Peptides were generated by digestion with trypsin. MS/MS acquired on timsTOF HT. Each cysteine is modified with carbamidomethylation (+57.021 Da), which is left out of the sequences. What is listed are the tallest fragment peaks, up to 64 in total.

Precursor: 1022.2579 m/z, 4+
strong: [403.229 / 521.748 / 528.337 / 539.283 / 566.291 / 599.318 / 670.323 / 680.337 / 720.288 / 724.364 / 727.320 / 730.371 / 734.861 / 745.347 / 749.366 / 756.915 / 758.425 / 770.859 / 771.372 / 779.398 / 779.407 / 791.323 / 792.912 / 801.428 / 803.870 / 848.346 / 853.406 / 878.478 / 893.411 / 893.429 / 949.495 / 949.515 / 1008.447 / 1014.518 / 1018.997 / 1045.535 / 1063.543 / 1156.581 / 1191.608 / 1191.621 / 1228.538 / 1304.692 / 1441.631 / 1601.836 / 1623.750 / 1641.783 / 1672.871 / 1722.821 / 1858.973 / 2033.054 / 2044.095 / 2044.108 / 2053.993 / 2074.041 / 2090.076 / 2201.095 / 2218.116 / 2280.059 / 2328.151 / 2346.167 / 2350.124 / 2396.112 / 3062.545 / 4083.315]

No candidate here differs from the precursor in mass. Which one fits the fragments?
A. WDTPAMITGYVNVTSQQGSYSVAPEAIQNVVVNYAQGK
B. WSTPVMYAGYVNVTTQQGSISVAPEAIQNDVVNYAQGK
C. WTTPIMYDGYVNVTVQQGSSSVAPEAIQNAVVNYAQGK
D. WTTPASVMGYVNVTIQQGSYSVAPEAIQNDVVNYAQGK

C. Ion matches (b and y): 5 for A, 5 for B, 26 for C and 5 for D.

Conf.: high, 99%
Annotation:
| m/z | ion |
|---|---|
| 1601.836 | y15 |
| 1722.821 | b15-H2O |
| 2346.167 | y23 |
| 878.478 | y8 |
| 2218.116 | y22 |
| 1672.871 | y16 |
| 1623.750 | b14-H2O |
| 2090.076 | y21 |
| 779.407 | y7 |
| 403.229 | y4 |
| 680.337 | y6 |
| 539.283 | int PEAIQ |
| 566.291 | y5 |
| 1045.535 | y21++ |
| 1191.608 | y11 |
| 1641.783 | b14 |
| 801.428 | y15++ |
| 1304.692 | y12 |
| 1063.543 | y10 |
| 1228.538 | b10 |
| 2053.993 | b18 |
| 893.429 | b7 |
| 599.318 | b5 |
| 2328.151 | y23-H2O |
| 2396.112 | b22-H2O |
| 1008.447 | b8 |
| 949.515 | y9 |
| 730.371 | b6 |
| 1441.631 | b12 |
| 2033.054 | y20 |
| 792.912 | y15-NH3++ |
| 1858.973 | y18 |
| 2201.095 | y22-NH3 |